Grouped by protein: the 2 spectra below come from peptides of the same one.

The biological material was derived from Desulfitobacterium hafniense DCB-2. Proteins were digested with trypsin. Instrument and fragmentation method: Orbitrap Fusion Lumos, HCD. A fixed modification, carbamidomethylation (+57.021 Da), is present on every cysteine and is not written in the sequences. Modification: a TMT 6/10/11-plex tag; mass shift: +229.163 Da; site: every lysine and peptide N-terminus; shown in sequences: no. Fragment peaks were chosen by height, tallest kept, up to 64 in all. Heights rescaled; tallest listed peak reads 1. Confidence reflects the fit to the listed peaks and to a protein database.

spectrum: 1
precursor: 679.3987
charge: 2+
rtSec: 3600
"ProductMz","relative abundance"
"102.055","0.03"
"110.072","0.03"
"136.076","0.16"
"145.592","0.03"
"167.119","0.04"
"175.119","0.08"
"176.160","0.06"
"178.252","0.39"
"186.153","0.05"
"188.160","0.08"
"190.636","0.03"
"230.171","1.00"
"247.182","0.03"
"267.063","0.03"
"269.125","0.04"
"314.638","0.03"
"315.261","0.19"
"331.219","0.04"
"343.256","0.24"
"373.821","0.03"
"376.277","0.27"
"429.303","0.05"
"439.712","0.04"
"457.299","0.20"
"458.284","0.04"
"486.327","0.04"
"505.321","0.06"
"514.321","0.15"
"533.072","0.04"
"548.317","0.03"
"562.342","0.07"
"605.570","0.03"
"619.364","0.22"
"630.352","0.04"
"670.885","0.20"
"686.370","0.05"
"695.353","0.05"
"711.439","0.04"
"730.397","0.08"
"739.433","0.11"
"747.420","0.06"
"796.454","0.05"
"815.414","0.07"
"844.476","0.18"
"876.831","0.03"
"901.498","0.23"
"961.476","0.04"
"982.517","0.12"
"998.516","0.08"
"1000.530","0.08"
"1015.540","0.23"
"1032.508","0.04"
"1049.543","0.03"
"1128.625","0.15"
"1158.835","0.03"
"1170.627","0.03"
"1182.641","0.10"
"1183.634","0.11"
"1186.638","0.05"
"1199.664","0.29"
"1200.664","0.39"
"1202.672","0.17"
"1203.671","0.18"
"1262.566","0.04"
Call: LNGPQGGEK [0.99]
Assignments: {"whole tag": 230.171, "y1+": 376.277, "b1+": 343.256, "y8+": 1015.540, "y7+": 901.498, "y4+": 619.364, "p-NH3++": 670.885, "b2+": 457.299, "a1+": 315.261, "y6+": 844.476, "b3+": 514.321, "b8+": 982.517, "b5+": 739.433, "y8-NH3+": 998.516, "y5-NH3+": 730.397, "y3+": 562.342, "y5+": 747.420, "y2+": 505.321, "a2+": 429.303, "b6+": 796.454, "a3+": 486.327, "int(NGP)": 269.125, "a5+": 711.439, "immonium E": 102.055}

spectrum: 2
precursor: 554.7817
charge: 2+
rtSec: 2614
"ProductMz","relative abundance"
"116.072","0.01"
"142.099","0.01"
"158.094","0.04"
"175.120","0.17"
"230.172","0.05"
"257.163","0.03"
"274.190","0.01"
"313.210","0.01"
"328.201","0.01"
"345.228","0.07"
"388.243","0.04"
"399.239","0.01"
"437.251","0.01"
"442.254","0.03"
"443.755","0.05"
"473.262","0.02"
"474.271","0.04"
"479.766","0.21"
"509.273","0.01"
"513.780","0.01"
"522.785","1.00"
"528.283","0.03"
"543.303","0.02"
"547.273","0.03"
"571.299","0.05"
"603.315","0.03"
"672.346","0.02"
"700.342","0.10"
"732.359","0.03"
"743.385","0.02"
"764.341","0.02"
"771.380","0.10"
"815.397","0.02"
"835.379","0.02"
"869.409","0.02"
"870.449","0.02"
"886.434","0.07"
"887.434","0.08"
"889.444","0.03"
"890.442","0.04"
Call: M[Oxidation]EEEAVR [0.99]
Assignments: {"p-CH4SO++": 522.785, "y1+": 175.120, "b5-CH4SO+": 771.380, "b4-CH4SO+": 700.342, "y3+": 345.228, "whole tag": 230.172, "b3-CH4SO+": 571.299, "y4+": 474.271, "y1-NH3+": 158.094, "y6+": 732.359, "y2-NH3+": 257.163, "y5+": 603.315, "b2-CH4SO+": 442.254, "b6-CH4SO+": 870.449, "b4+": 764.341, "b5+": 835.379, "y3-NH3+": 328.201, "y2+": 274.190}

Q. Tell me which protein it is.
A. Cysteine desulfurase IscS (iscS, B8FQR1).

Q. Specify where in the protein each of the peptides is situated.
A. MEEEAVR (257-263), LNGPQGGEK (284-292).

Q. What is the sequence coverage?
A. 16 out of 400 residues (4%).